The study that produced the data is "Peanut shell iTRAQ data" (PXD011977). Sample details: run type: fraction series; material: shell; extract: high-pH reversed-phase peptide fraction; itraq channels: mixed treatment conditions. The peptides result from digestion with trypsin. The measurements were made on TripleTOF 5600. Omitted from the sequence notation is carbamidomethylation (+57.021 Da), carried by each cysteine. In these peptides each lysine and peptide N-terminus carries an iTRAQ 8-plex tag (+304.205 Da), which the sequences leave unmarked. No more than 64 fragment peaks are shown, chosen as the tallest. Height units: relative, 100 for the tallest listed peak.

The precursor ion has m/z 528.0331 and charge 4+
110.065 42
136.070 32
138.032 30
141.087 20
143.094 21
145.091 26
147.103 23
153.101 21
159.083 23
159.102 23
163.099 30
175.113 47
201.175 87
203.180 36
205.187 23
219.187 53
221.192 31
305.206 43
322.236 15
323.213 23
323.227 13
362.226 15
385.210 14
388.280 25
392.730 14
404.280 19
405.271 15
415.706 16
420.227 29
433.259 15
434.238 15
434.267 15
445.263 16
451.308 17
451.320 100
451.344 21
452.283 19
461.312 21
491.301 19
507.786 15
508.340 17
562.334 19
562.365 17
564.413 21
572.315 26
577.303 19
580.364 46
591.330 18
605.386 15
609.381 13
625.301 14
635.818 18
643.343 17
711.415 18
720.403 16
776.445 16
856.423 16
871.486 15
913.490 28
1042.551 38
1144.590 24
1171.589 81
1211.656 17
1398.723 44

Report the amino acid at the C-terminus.
Lysine, written K.

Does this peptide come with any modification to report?
No, nothing to report.

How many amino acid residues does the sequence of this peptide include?
Number of residues: 11.

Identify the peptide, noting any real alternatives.
RHWEEEVQMEK (0.99)

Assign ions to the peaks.
y1 at 451.320, b6 at 1171.589, y2 at 580.364, b8 at 1398.723, b5 at 1042.551, y4++ at 420.227, b4 at 913.490, b1 at 461.312, b7++ at 635.818, y3 at 711.415, b3++ at 392.730

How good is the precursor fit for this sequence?
The calculated m/z equals 528.0306; accordingly, the error equals +4.7 ppm.